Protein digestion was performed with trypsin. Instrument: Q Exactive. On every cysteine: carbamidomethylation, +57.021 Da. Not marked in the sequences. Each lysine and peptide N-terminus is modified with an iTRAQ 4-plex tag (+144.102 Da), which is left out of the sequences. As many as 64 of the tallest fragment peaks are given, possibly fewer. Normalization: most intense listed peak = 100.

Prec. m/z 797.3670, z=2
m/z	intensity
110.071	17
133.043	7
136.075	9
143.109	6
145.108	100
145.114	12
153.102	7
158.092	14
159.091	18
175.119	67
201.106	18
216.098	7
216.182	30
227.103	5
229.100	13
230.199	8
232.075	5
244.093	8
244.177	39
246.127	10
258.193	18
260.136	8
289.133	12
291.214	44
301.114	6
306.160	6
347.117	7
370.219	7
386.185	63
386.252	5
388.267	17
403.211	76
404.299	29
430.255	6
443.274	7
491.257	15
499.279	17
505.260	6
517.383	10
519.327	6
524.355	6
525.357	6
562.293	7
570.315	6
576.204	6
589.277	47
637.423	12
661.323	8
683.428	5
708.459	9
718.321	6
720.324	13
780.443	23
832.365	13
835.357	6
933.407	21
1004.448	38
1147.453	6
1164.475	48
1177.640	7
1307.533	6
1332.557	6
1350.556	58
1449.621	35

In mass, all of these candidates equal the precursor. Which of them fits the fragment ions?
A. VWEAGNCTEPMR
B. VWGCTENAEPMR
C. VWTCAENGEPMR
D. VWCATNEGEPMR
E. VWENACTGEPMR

D, which is VWCATNEGEPMR. Count of matched b and y ions: 7 for A, 7 for B, 9 for C, 13 for D and 8 for E.

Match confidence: 99%
Interpreted peaks: imm. C(cam) at 133.043; intact tag at 145.108; y1-17 at 158.092; imm. W at 159.091; y1 at 175.119; int(PM-28) at 201.106; int(TN) at 216.098; a1 at 216.182; int(EP) at 227.103; int(PM) at 229.100; int(CA) at 232.075; int(NE) at 244.093; b1 at 244.177; y2-17 at 289.133; int(NEG) at 301.114; y2 at 306.160; int(WC) at 347.117; y3-17 at 386.185; y3 at 403.211; b2 at 430.255; a3 at 562.293; y5 at 589.277; b4 at 661.323; y6 at 718.321; y7 at 832.365; y8 at 933.407; y9 at 1004.448; y10-17 at 1147.453; y10 at 1164.475; y11-18 at 1332.557; y11 at 1350.556